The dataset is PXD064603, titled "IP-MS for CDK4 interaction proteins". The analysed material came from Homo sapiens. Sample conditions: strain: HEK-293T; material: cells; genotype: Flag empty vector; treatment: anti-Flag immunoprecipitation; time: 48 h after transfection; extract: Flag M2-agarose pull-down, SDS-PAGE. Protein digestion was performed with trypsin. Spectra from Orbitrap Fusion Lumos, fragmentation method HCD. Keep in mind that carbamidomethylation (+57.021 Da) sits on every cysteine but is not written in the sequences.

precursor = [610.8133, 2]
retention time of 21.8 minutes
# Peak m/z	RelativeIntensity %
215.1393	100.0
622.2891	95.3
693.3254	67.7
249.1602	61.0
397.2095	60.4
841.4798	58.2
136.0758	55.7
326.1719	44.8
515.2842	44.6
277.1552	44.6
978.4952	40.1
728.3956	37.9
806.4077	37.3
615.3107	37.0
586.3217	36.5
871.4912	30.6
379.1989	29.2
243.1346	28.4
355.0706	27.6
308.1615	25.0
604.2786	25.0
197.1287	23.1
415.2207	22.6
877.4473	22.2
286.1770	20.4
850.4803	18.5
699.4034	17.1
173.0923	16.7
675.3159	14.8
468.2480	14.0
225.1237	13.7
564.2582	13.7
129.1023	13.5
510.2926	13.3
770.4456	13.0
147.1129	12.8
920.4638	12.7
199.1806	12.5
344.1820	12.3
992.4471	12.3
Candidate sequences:
  TLAELPEEYR (90%)
Modified residues: none
Precursor error: +2.9 ppm
Explained intensity: 32%
Source protein: tRNA wybutosine-synthesizing protein 5 (TYW5, A2RUC4)
Location: 285-294
Observed mass: 1219.612 Da
Order not shown by the fragments: T1-L2, P6-R10
Fragment annotation: 215.1393 b2 | 693.3254 y5 | 397.2095 b4-18 | 136.0758 Y immonium | 806.4077 y6 | 197.1287 b2-18 | 415.2207 b4 | 286.1770 b3 | 675.3159 y5-18 | 510.2926 b5-18